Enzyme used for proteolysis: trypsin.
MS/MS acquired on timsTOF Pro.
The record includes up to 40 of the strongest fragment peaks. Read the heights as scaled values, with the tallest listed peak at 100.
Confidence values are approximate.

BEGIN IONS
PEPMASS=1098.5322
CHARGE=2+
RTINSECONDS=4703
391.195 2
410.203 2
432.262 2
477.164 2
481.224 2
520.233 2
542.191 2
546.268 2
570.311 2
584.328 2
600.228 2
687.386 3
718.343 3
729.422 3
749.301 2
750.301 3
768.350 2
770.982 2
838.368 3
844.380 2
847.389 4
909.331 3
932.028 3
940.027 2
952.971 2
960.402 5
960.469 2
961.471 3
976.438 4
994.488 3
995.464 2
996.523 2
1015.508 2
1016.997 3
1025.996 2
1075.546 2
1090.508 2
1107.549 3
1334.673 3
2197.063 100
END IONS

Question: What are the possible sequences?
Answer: YINENDINLIFETADHFK
Probability: 0.99

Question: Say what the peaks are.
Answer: b_3 (391.20); b_4 (520.23); y_4 (546.27); y_6 (718.34); b_6 (749.30); b_7-H2O (844.38); y_7 (847.39); y_16^2 (960.47); b_8 (976.44); y_17^2 (1017.00); y_9-NH3 (1090.51); y_9 (1107.55); y_11 (1334.67)

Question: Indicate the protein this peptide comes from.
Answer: Aspartate carbamoyltransferase catalytic subunit (pyrB, A5FB79), residues 14 to 31.

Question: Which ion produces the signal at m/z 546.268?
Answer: The ion observed at m/z 546.268 is y_4. It represents the last 4 residues (DHFK), charge 1+.

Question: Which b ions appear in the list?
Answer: b3, b4, b6 and b8.

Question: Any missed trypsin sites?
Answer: None.